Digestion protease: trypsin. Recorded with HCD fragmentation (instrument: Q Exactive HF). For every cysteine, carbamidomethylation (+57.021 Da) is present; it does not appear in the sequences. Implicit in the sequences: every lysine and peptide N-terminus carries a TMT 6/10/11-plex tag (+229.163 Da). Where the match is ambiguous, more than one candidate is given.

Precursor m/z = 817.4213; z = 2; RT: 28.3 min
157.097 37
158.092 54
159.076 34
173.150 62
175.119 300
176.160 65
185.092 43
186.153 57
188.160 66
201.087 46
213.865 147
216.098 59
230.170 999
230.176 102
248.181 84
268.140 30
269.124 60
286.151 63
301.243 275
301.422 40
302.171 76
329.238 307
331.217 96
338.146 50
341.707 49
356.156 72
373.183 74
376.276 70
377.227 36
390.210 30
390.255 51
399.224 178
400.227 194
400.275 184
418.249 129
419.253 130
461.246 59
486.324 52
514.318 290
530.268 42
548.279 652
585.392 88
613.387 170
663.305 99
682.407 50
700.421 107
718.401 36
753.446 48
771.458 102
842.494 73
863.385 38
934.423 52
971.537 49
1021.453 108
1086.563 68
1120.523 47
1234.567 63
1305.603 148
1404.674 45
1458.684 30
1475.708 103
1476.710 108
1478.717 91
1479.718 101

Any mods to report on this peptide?
Negative.

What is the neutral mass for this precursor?
1632.828 Da, from (m/z − 1.00728) × 2.

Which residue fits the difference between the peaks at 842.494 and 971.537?
A difference of 129.043 is observed; it matches glutamate (E), residue mass 129.043.

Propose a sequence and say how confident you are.
1. VANVSAAEDSASQR (confidence 99%)

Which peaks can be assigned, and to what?
158.09 = y1-NH3, 159.08 = int. SA, 175.12 = y1, 201.09 = int. AE, 216.10 = int. SQ, 230.17 = whole tag, 286.15 = y2-NH3, 301.24 = a1, 329.24 = b1, 373.18 = y3-NH3, 390.21 = y3, 400.28 = b2, 461.25 = y4, 486.32 = a3, 514.32 = b3, 530.27 = y5-H2O, 548.28 = y5, 585.39 = a4, 613.39 = b4, 663.31 = y6, 682.41 = b5-H2O, 700.42 = b5, 753.45 = b6-H2O, 771.46 = b6, 842.49 = b7, 863.39 = y8, 934.42 = y9, 971.54 = b8, 1021.45 = y10, 1086.56 = b9, 1120.52 = y11, 1234.57 = y12, 1305.60 = y13

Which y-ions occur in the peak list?
y1, y3, y4, y5, y6, y8, y9, y10, y11, y12 and y13.

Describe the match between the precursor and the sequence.
The m/z should be 817.4208 in theory, so the error is +0.6 ppm.